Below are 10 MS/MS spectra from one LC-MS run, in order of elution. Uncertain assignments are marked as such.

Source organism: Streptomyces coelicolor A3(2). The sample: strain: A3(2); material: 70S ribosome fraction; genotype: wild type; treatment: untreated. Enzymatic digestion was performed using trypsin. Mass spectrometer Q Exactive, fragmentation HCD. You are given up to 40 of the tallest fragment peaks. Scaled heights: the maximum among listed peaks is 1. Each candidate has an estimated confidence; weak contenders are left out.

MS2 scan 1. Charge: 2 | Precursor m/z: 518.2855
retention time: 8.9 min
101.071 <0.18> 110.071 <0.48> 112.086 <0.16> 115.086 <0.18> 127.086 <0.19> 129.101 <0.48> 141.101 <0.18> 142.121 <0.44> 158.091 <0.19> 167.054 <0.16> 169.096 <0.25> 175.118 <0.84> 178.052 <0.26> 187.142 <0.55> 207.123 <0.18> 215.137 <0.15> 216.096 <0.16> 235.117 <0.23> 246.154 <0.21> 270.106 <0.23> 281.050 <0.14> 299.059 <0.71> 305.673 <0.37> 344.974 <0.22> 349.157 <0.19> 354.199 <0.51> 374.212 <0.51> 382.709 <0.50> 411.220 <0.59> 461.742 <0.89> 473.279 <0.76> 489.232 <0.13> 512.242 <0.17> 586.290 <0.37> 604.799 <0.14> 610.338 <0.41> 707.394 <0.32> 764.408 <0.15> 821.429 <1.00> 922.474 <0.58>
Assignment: ITGGPHVQAR
Confidence in the match: 99%
Marked peaks: 175.118 is y1, 246.154 is y2, 374.212 is y3, 473.279 is y4, 610.338 is y5, 305.673 is y5++, 707.394 is y6, 354.199 is y6++, 764.408 is y7, 382.709 is y7++, 821.429 is y8, 411.220 is y8++, 922.474 is y9, 461.742 is y9++, 215.137 is b2, 158.091 is y1-NH3, 187.142 is a2, 207.123 is PH-CO internal, 216.096 is TGG internal, 235.117 is PH internal, 349.157 is GGPH internal, 101.071 is imm(Q), 110.071 is imm(H), 112.086 is imm(R-NH3)

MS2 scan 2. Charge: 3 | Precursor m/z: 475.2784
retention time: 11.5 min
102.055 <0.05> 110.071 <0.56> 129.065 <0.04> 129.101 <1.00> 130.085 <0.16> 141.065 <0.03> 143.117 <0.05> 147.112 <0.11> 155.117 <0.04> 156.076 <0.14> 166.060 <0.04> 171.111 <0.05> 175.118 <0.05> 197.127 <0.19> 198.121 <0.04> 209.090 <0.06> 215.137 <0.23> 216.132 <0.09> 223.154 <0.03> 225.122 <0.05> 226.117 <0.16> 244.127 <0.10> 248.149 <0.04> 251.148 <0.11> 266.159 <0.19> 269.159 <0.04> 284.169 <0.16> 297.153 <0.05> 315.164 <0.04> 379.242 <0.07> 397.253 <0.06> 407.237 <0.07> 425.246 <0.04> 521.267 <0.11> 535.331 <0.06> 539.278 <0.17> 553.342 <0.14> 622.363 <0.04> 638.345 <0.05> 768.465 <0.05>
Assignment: ELDKAVSKGVIHK
Confidence in the match: 90%
Marked peaks: 147.112 is y1, 284.169 is y2, 397.253 is y3, 553.342 is y5, 768.465 is y7, 129.101 is y1-H2O, 130.085 is y1-NH3, 266.159 is y2-H2O, 379.242 is y3-H2O, 225.122 is b2-H2O, 539.278 is b5-H2O, 638.345 is b6-H2O, 102.055 is a1, 215.137 is a2, 315.164 is DKA internal, 407.237 is GVIH internal, 110.071 is imm(H)

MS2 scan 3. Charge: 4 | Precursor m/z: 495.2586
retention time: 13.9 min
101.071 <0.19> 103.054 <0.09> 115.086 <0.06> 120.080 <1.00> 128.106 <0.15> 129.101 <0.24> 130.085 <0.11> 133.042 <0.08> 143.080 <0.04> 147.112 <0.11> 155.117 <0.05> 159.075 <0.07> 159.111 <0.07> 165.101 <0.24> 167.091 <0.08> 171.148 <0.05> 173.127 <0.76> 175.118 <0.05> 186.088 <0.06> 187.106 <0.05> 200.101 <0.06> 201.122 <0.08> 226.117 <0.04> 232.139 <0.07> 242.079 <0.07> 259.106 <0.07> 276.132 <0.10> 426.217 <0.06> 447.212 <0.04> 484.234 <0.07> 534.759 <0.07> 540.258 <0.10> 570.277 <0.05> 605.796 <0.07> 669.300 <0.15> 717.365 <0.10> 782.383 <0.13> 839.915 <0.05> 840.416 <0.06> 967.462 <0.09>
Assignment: TVVSGTPKRVNAC(+57.02)TSC(+57.02)IK
Confidence in the match: 60%
Marked peaks: 147.112 is y1, 717.365 is y12++, 839.915 is y15++, 201.122 is b2, 129.101 is y1-H2O, 130.085 is y1-NH3, 173.127 is a2, 133.042 is imm(C(cam)), 840.416 is y15++ M+1

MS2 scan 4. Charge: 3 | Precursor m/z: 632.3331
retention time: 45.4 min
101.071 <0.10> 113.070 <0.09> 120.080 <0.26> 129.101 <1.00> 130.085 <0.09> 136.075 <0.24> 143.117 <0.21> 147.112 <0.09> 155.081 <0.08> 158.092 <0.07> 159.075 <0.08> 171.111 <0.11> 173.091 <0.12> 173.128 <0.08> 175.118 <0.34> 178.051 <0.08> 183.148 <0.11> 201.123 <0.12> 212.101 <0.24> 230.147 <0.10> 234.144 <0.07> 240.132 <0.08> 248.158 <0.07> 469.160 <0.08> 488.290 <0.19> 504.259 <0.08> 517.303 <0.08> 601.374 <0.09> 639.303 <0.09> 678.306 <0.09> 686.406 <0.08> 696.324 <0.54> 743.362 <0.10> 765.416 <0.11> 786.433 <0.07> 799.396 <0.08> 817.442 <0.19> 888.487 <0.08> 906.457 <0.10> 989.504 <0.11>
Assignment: (-17.03)-QLREEGPLTATDLGGAKR
Confidence in the match: 90%
Marked peaks: 175.118 is y1, 488.290 is y5, 601.374 is y6, 817.442 is y8, 888.487 is y9, 639.303 is b5, 696.324 is b6, 906.457 is b8, 504.259 is b9++, 158.092 is y1-NH3, 678.306 is b6-H2O, 989.504 is b9-H2O, 101.071 is imm(Q)

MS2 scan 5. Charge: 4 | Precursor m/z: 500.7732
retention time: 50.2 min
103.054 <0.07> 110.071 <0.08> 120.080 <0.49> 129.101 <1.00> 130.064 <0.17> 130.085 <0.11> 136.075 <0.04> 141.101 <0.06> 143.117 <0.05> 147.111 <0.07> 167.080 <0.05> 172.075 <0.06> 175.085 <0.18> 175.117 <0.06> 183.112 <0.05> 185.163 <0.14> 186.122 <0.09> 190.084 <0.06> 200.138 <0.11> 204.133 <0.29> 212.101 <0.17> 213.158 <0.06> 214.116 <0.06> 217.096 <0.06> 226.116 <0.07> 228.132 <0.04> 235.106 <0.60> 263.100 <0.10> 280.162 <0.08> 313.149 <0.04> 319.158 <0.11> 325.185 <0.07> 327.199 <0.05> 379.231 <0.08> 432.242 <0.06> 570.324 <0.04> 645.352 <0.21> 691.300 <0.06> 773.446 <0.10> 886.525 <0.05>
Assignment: DFAKDNPNLVIKGGVLDGK
Confidence in the match: 99%
Marked peaks: 147.111 is y1, 204.133 is y2, 319.158 is y3, 432.242 is y4, 645.352 is y7, 773.446 is y8, 886.525 is y9, 263.100 is b2, 691.300 is b6, 129.101 is y1-H2O, 130.085 is y1-NH3, 186.122 is y2-H2O, 570.324 is y6-H2O, 235.106 is a2, 185.163 is LV-CO internal, 200.138 is AK internal, 212.101 is NP internal, 213.158 is LV internal, 214.116 is GGV internal, 228.132 is NL internal, 325.185 is PNL internal, 327.199 is NLV internal, 120.080 is imm(F)

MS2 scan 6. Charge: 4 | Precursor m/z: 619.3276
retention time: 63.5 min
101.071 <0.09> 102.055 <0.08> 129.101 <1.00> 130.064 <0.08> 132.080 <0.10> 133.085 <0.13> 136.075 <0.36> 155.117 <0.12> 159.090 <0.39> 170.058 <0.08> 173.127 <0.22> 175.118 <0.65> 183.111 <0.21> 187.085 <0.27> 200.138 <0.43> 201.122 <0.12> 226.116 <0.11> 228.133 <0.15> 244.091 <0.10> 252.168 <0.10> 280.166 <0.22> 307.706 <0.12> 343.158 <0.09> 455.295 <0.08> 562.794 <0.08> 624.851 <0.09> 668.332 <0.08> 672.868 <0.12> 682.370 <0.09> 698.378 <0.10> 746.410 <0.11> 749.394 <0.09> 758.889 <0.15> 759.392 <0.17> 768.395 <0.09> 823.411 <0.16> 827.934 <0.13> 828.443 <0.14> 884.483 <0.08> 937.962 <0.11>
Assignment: NLKVQDLEGDELLYRELRDR
Confidence in the match: 90%
Marked peaks: 175.118 is y1, 280.166 is y4++, 228.133 is b2, 455.295 is b4, 698.378 is b6, 672.868 is y10-H2O++, 758.889 is y12-H2O++, 759.392 is y12-NH3++, 823.411 is y13-H2O++, 937.962 is y15-NH3++, 200.138 is a2, 343.158 is VQD internal, 101.071 is imm(Q), 102.055 is imm(E), 136.075 is imm(Y)

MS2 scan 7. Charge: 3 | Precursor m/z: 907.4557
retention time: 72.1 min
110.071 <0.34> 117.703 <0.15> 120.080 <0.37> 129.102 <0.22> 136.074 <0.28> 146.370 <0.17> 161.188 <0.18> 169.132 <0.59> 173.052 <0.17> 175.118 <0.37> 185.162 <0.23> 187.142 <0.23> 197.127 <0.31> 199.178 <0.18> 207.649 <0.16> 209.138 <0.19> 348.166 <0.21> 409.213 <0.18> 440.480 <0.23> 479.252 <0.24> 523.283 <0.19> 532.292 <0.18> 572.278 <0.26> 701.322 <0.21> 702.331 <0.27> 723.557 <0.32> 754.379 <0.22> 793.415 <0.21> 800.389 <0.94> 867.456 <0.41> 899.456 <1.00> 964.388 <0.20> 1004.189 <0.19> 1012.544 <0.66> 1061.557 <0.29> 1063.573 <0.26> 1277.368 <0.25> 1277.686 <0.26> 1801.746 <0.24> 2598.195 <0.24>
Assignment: EPNRKEIPVIC(+57.02)DEQLVVEYYAR
Confidence in the match: 90%
Marked peaks: 175.118 is y1, 409.213 is y3, 572.278 is y4, 701.322 is y5, 800.389 is y6, 899.456 is y7, 1012.544 is y8, 754.379 is b6, 867.456 is b7, 1063.573 is b9, 532.292 is b9++, 523.283 is b9-H2O++, 169.132 is PV-CO internal, 197.127 is PV internal, 136.074 is imm(Y)

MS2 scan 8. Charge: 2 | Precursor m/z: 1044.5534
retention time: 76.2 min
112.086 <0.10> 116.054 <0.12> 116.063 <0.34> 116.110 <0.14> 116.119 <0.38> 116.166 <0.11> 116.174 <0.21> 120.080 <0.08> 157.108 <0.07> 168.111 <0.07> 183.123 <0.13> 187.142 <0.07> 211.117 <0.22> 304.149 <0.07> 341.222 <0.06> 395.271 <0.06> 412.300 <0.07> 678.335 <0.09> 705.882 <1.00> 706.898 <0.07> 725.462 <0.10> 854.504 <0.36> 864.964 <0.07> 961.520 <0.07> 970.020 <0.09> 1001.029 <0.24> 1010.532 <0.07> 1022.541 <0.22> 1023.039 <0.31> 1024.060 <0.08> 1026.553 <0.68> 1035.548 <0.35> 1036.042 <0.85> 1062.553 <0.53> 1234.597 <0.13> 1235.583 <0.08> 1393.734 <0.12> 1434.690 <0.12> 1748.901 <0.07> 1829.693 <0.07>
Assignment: RAIVTLAEGDRIDIFGGPTS
Confidence in the match: 90%
Marked peaks: 304.149 is y3, 1062.553 is y10, 1234.597 is y12, 1434.690 is y14, 725.462 is b7, 854.504 is b8, 1026.553 is b10, 705.882 is b13++, 211.117 is b2-NH3, 1393.734 is b13-NH3, 1035.548 is prec-H2O++, 1036.042 is prec-NH3++, 112.086 is imm(R-NH3), 120.080 is imm(F)

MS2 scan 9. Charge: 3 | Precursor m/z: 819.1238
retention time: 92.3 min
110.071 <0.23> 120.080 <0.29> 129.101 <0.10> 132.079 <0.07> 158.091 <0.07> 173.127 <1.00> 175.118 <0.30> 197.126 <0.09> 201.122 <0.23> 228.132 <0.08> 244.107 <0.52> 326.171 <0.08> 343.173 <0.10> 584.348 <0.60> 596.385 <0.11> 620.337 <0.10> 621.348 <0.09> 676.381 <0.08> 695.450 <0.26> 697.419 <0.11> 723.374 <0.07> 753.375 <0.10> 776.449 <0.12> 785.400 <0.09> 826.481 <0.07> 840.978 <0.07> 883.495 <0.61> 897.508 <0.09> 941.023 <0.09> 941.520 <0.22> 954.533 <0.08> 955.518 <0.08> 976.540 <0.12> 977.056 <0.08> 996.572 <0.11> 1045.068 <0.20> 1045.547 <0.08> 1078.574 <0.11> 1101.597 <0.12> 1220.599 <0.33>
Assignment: RVVQIVSDGFGSLTLGELPAQLR
Confidence in the match: 90%
Marked peaks: 175.118 is y1, 584.348 is y5, 826.481 is y7, 883.495 is y8, 996.572 is y9, 596.385 is b5, 695.450 is b6, 897.508 is b8, 954.533 is b9, 1101.597 is b10, 158.091 is y1-NH3, 120.080 is b2-NH3++

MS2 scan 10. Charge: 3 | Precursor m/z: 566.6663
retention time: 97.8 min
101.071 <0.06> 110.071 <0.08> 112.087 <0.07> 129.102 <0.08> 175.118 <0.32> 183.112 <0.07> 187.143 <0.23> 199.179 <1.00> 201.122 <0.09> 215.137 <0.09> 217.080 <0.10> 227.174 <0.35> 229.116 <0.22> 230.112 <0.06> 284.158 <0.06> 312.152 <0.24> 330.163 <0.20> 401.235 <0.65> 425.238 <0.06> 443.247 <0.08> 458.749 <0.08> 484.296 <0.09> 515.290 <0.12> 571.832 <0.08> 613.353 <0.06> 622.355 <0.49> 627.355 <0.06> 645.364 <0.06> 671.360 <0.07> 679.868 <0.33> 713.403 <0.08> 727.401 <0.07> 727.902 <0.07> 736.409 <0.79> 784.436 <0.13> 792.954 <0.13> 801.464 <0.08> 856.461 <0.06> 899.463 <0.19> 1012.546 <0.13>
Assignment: LLLDTLLDATQGLRR
Confidence in the match: 99%
Marked peaks: 175.118 is y1, 801.464 is y7, 401.235 is y7++, 458.749 is y8++, 515.290 is y9++, 571.832 is y10++, 622.355 is y11++, 679.868 is y12++, 736.409 is y13++, 792.954 is y14++, 227.174 is b2, 484.296 is y4-NH3, 713.403 is y6-NH3, 784.436 is y7-NH3, 899.463 is y8-NH3, 1012.546 is y9-NH3, 613.353 is y11-H2O++, 671.360 is y12-NH3++, 727.401 is y13-H2O++, 727.902 is y13-NH3++, 199.179 is a2, 187.143 is TL-CO internal, 201.122 is LD-CO internal, 215.137 is TL internal, 217.080 is DT internal, 229.116 is LD internal, 230.112 is TQ internal, 312.152 is LDT-H2O internal, 330.163 is LDT internal, 443.247 is LLDT internal, 101.071 is imm(Q), 112.087 is imm(R-NH3)